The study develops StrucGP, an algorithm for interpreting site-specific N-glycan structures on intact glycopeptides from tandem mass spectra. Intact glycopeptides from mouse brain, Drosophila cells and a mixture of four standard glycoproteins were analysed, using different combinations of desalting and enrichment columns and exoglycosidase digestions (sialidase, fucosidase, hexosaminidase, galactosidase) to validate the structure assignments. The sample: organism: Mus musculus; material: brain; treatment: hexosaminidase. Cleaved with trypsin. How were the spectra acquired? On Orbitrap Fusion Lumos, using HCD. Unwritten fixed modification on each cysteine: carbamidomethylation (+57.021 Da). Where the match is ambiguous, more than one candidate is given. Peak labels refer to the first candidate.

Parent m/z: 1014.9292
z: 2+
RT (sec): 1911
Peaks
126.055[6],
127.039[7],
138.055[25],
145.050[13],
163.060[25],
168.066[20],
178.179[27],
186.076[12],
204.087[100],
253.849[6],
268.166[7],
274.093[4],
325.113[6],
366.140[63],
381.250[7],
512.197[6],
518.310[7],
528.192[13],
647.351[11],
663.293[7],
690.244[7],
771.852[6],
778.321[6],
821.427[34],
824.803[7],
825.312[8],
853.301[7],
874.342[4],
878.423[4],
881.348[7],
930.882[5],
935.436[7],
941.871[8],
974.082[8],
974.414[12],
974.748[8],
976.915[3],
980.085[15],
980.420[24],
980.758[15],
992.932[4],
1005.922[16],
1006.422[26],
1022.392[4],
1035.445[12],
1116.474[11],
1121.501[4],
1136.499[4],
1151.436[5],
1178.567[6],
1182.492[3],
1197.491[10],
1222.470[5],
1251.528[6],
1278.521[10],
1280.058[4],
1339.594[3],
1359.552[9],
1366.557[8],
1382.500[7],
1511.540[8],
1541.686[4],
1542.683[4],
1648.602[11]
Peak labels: 268.166 = b3 | 381.250 = b4 | 518.310 = b5 | 647.351 = b6 | 663.293 = y6 | 778.321 = y7 | 824.803 = y14^2 | 825.312 = y14^2 M+1 | 878.423 = b8 | 881.348 = y15^2 | 930.882 = y16^2 | 941.871 = b17^2 | 1005.922 = p-H2O^2 | 1006.422 = p-NH3^2 | 1022.392 = y9 | 1136.499 = b10 | 1151.436 = y10 | 1222.470 = y11 | 1251.528 = b11 | 1366.557 = b12 | 1382.500 = y12 | 1511.540 = y13 | 1648.602 = y14
Candidate: PAVIHECAEEDDSENGEK [99%]
Modifications: only the fixed ones | Elemental formula: C81H125N23O36S | Calculated monoisotopic mass: 2027.8378 Da | Bonds covered: 12 of 17 | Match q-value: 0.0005